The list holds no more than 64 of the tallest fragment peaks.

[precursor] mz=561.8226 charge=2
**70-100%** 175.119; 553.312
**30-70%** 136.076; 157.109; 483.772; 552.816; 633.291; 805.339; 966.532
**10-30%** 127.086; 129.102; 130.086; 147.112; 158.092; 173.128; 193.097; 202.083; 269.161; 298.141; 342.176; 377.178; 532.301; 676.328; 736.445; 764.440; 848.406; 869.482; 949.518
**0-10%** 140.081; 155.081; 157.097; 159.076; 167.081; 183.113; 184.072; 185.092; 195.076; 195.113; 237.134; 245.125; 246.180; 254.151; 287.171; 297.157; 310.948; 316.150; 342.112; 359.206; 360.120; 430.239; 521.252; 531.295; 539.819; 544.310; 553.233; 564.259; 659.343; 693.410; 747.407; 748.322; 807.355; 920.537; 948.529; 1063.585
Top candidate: RPPIQTAPSR
Match probability: 0.99
Close rivals: -
Mods: none; Chemical formula: C48H83N17O14; Calculated monoisotopic mass: 1121.6305 Da; Error: +0.1 ppm; Backbone bonds with an ion: 7 of 9; Organism: Salpingoeca rosetta
Fragment ions: internal PS-CO = 157.097, y1-H2O = 157.109, y1-NH3 = 158.092, internal PS-H2O = 167.081, y1 = 175.119, internal PS = 185.092, internal PP = 195.113, b2-NH3 = 237.134, y2-NH3 = 245.125, y3-NH3 = 342.176, y3 = 359.206, y4 = 430.239, y9 2+ = 483.772, y5 = 531.295, p-H2O 2+ = 552.816, p-NH3 2+ = 553.312, y6 = 659.343, b6 = 693.410, a7 = 736.445, b7-NH3 = 747.407, b7 = 764.440, y8 = 869.482, a9 = 920.537, b9 = 948.529, y9-NH3 = 949.518, y9 = 966.532
Further peaks fit a co-eluting peptide: GGSLGDAGGASDR, charge 2, m/z 560.25; its peaks: b3 = 202.083, y3 = 377.178, y7 = 633.291, y8 = 748.322, y9 = 805.339

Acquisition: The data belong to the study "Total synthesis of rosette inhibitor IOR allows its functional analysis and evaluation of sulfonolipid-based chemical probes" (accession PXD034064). Digestion was done with trypsin.